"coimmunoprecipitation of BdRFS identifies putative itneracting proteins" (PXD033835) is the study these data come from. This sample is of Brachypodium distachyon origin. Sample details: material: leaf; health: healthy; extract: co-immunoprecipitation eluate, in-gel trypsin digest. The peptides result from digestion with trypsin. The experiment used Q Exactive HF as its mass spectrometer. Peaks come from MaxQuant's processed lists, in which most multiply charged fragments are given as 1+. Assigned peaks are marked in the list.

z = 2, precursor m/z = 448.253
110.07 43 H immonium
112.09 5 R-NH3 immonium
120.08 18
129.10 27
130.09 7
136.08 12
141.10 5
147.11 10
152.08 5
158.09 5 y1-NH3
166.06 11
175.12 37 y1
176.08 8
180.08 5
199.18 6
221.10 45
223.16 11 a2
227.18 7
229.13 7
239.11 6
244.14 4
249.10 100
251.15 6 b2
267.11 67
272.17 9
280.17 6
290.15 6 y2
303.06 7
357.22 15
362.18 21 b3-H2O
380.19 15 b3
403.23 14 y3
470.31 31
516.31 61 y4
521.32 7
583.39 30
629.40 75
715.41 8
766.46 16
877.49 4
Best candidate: LHELIDR
Chance of being right: 0.98
Could also be: none found
Mods: none | Explained intensity: 29% | Cleavages seen: 5 of 6 | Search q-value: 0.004 | Protein's organism: Brachypodium distachyon | Cleavage: one end was not made by the enzyme